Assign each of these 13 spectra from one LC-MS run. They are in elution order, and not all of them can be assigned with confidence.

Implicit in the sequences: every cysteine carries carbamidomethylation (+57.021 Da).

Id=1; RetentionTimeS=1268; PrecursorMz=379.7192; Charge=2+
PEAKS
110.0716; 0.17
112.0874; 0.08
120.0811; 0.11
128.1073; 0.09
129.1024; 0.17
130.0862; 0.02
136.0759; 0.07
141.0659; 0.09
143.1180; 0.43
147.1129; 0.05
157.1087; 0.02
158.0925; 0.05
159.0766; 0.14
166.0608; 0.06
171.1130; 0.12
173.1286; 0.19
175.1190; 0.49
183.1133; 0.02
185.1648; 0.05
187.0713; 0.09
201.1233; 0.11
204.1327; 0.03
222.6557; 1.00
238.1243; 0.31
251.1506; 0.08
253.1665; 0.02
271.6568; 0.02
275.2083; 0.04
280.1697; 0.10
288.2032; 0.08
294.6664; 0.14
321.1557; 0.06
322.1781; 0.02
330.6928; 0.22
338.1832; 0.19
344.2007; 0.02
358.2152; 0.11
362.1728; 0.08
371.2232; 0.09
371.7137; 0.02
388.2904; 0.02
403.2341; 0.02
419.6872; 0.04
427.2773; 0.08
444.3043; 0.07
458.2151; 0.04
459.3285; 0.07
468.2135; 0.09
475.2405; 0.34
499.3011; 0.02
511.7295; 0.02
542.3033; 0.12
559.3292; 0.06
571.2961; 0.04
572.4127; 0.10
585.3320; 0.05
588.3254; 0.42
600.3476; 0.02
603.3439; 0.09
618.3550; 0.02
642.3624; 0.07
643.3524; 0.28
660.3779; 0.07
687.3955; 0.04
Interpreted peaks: none
Peptide: unassigned
Neutral mass: 757.424 Da

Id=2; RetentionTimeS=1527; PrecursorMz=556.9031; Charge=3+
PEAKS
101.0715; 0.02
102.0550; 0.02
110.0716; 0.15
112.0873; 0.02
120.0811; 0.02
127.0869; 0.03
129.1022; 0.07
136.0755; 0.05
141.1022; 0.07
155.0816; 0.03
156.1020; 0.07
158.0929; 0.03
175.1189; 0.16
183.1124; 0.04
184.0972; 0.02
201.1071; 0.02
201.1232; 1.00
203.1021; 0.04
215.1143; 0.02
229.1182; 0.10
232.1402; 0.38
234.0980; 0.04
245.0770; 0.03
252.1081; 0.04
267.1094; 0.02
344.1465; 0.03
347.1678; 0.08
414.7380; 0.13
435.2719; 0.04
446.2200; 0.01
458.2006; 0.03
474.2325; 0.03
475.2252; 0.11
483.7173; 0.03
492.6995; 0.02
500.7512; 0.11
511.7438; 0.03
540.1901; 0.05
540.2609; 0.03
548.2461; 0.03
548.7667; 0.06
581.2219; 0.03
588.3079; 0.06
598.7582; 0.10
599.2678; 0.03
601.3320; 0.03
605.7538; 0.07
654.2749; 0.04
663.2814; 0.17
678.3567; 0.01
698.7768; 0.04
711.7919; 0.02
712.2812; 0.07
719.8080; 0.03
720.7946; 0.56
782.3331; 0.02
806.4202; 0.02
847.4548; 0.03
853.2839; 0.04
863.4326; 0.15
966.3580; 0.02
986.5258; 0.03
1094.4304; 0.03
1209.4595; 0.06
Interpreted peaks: none
Peptide: none found
Neutral mass: 1667.687 Da

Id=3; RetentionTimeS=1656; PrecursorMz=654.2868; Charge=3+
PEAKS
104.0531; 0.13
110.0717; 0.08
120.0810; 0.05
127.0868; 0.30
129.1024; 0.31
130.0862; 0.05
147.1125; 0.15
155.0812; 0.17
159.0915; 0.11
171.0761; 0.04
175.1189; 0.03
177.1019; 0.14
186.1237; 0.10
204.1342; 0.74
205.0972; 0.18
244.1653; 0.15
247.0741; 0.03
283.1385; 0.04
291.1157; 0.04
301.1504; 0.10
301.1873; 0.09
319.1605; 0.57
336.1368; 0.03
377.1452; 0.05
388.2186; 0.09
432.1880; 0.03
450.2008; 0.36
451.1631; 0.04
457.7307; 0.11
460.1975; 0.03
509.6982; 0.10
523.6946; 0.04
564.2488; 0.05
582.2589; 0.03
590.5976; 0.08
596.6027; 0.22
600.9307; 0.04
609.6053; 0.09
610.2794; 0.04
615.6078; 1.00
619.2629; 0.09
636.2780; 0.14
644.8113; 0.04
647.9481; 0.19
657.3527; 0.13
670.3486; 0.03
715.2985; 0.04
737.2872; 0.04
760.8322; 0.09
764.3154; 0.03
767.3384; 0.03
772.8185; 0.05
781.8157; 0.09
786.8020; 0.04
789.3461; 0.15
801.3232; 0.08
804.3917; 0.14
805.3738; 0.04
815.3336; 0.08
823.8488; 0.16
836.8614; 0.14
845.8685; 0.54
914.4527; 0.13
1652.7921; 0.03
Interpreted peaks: none
Peptide: none found
Neutral mass: 1959.839 Da

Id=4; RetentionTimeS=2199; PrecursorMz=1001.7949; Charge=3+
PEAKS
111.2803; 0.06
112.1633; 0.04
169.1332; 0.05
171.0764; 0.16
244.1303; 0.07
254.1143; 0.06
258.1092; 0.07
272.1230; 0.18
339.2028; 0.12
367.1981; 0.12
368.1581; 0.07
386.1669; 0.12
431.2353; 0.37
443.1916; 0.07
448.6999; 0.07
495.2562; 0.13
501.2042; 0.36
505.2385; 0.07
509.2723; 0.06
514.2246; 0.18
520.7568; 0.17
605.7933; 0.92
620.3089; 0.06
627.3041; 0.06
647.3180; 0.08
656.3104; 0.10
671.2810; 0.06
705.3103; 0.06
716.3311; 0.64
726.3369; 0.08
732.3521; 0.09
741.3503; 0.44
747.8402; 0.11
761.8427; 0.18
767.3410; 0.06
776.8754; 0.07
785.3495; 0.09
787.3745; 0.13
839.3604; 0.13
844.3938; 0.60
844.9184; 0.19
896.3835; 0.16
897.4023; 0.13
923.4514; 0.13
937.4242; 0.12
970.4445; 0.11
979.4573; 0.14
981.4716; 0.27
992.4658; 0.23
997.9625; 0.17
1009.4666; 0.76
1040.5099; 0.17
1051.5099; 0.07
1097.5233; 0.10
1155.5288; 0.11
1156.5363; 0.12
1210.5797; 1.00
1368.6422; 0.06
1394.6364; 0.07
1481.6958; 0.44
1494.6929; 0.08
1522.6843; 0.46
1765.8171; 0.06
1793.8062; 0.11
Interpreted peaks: none
Peptide: no confident match
Neutral mass: 3002.363 Da

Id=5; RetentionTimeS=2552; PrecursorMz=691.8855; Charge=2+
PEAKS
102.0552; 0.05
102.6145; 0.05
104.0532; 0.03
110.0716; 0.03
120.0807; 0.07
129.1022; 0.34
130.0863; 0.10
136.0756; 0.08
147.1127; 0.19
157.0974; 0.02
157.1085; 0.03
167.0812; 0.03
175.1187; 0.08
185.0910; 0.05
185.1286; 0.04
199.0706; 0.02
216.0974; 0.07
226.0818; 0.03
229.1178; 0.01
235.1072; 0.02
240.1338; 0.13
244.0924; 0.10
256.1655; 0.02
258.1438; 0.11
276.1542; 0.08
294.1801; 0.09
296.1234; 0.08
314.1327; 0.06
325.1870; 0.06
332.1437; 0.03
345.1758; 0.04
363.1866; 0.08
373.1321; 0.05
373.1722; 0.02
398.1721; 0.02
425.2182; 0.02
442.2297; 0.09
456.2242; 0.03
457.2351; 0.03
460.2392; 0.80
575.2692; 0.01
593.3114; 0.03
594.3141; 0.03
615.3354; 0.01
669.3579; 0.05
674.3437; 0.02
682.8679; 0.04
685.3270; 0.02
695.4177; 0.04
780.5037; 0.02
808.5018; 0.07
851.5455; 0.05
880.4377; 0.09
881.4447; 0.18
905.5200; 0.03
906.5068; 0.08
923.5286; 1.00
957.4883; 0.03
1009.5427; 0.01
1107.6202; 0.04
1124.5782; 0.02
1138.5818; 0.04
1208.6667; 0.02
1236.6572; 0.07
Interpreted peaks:
ion	m/z
y1 +K	147.1127
y3 +ES	363.1866
y4 +P	460.2392
y6²⁺ +TQ	345.1758
b2 +(pyro)-QK	240.1338
b9	923.5286
b12 +PES	1236.6572
y1-H2O	129.1022
y1-NH3	130.0863
y4-H2O	442.2297
b9-H2O	905.5200
b9-NH3	906.5068
a12	1208.6667
internal GV	157.0974
internal PES-H2O	296.1234
internal PES	314.1327
imm(E)	102.0552
Peptide: (pyro)-QKGVGLKTQPESK, 30% / (pyro)-QKGVGLKTQPSEK, 10%
These differ by one swap of neighbours.
Neutral mass: 1381.756 Da

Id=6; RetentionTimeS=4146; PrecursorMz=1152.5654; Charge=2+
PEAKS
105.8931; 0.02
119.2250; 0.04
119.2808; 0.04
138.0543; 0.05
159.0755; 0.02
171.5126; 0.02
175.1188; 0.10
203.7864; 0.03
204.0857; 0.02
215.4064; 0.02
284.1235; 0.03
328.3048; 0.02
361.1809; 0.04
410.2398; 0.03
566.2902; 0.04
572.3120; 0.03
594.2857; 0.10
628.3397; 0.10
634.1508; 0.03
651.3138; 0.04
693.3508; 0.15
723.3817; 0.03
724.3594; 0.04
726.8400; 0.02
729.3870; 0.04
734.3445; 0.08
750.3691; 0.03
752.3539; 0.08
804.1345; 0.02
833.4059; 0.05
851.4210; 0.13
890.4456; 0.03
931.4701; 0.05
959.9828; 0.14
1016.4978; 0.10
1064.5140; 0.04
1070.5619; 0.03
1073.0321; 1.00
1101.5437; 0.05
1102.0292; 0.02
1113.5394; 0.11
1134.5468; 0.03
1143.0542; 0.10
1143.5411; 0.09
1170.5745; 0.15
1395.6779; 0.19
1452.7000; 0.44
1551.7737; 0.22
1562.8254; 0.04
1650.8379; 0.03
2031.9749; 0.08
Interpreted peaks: none
Peptide: no peptide assigned
Neutral mass: 2303.116 Da

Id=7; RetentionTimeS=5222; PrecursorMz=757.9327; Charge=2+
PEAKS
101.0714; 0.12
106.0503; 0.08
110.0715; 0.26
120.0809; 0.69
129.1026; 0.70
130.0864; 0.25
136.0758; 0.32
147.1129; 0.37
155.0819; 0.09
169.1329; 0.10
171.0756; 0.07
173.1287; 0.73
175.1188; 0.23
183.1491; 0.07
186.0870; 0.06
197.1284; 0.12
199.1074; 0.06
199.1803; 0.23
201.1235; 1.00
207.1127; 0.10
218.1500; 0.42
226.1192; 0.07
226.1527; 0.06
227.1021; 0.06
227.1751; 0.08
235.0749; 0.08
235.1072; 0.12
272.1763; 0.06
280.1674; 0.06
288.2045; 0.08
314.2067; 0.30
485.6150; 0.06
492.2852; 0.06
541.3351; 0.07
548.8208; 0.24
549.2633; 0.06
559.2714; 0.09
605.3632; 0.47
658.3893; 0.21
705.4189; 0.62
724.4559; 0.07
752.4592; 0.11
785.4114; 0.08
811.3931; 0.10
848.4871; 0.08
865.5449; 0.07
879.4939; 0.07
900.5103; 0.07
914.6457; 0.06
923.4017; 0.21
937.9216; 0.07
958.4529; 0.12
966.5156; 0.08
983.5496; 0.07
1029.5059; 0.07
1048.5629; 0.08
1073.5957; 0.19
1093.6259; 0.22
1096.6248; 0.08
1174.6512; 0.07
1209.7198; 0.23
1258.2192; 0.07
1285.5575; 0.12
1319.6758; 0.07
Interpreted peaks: none
Peptide: no peptide assigned
Neutral mass: 1513.851 Da

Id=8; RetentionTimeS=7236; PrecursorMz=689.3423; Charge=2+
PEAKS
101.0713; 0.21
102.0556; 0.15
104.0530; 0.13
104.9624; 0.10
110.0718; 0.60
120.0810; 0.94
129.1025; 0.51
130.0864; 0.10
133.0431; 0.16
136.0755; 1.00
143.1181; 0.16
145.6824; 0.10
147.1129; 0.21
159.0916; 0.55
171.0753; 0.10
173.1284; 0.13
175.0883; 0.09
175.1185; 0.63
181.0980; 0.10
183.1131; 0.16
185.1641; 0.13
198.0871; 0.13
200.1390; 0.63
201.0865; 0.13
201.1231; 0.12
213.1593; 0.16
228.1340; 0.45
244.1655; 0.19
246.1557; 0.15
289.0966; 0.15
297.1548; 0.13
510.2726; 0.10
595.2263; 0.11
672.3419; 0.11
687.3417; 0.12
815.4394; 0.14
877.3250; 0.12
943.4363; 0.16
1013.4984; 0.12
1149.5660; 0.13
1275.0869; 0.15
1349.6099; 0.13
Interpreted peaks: none
Peptide: no confident match
Neutral mass: 1376.670 Da

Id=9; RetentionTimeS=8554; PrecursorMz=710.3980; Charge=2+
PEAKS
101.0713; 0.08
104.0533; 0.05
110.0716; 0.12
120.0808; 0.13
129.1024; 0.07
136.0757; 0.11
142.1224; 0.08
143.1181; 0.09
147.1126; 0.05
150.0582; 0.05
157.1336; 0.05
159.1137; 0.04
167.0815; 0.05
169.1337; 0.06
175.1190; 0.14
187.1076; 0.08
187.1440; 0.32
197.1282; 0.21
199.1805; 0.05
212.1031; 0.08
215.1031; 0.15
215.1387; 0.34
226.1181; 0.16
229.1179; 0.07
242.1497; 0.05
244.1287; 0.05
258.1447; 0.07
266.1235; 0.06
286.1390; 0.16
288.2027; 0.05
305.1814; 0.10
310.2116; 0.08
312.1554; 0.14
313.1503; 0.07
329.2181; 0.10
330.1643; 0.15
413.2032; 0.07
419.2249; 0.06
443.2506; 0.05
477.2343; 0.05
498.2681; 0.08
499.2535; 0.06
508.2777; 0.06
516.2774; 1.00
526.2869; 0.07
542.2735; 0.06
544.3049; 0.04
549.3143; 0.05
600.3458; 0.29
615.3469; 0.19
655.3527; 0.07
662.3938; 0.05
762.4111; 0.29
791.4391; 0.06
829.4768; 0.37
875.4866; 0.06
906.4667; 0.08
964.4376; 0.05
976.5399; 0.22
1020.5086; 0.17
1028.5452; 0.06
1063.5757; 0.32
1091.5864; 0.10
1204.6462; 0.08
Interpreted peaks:
ion	m/z
y1 +R	175.1190
y2 +L	288.2027
y7	829.4768
y8 +F	976.5399
y9 +S	1063.5757
b2 +VS	187.1076
b3 +G	244.1287
b3-H2O	226.1181
a2	159.1137
imm(F)	120.0808
Peptide: VSGISFPTTELLR, 95%
Mods: none; Precursor error: +3.2 ppm; Protein: Threonine--tRNA ligase, mitochondrial (TARS2, Q9BW92); Position in protein: 276-288; Neutral mass: 1418.781 Da
Likely interfering peptide: LTLDTIFVPNTGK (2+, m/z 709.90): y1 147.1126, b2 215.1387, y3 305.1814, y4 419.2249, b4 443.2506, y5 516.2774, y6 615.3469, y7 762.4111

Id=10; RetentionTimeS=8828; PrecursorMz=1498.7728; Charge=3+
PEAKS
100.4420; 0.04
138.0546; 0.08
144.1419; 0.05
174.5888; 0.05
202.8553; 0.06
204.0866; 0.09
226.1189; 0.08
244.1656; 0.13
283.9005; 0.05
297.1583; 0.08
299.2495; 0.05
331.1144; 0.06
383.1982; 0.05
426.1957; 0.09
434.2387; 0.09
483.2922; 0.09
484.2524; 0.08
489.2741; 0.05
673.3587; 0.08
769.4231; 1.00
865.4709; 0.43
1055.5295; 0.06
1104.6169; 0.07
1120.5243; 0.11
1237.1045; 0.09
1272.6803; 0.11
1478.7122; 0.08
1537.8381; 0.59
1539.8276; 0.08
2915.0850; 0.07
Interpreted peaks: none
Peptide: none found
Neutral mass: 4493.297 Da

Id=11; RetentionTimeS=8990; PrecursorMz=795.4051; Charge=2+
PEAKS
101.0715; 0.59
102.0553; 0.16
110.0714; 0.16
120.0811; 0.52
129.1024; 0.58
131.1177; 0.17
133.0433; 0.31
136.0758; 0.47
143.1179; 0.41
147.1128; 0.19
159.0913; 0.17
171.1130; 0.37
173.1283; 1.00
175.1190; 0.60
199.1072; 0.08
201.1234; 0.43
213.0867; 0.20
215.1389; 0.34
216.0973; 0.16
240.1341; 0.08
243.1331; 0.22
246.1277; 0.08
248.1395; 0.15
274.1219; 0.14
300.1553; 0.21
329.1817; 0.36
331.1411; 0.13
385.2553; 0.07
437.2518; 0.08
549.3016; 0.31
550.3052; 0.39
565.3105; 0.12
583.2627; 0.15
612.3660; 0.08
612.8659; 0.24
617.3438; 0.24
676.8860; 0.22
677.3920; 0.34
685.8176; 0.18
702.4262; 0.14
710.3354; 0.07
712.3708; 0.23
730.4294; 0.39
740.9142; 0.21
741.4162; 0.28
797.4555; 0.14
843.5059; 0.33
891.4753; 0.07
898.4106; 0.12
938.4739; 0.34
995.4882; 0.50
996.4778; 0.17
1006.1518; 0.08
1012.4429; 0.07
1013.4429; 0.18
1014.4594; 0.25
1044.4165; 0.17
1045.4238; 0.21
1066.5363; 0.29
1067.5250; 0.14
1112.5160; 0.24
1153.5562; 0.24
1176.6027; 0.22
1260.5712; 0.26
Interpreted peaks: none
Peptide: not identified
Neutral mass: 1588.796 Da

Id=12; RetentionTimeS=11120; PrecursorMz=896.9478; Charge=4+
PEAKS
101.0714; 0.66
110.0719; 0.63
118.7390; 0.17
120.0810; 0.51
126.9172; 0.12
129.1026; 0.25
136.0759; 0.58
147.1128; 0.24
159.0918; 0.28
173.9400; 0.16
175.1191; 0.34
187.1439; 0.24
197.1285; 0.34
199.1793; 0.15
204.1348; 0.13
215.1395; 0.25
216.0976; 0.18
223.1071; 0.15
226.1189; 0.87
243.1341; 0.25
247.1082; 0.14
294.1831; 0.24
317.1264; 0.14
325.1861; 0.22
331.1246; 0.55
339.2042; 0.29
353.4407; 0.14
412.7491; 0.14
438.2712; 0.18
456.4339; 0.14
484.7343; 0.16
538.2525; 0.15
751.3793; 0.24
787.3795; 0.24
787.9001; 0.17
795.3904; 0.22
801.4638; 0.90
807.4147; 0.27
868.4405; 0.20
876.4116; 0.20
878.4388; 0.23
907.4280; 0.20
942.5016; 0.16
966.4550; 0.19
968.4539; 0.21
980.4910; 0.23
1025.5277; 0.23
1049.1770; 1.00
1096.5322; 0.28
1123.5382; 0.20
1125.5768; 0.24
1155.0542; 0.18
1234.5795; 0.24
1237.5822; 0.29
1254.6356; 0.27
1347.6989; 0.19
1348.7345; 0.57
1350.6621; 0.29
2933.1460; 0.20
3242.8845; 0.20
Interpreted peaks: none
Peptide: unknown
Neutral mass: 3583.762 Da

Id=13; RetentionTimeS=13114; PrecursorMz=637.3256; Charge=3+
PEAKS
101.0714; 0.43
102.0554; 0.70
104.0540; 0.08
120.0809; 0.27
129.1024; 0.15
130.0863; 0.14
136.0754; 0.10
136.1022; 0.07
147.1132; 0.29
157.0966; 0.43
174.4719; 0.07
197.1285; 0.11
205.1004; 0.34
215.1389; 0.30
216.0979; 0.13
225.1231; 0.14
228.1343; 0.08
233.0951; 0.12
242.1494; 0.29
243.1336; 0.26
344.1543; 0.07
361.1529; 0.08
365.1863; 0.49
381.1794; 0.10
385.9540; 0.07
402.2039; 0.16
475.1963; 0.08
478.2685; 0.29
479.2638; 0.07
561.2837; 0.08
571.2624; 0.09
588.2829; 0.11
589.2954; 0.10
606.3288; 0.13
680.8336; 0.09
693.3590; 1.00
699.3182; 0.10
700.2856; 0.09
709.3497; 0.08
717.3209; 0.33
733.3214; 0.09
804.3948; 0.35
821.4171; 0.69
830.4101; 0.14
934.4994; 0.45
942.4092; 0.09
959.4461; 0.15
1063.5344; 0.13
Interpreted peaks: none
Peptide: unassigned
Neutral mass: 1908.955 Da

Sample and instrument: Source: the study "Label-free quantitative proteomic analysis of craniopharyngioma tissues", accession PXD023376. Material from Homo sapiens was analysed. Sample details: material: tumor tissue; clinical group: papillary craniopharyngioma. The peptides come from proteins digested with trypsin. Run on Q Exactive Plus, fragmented with HCD.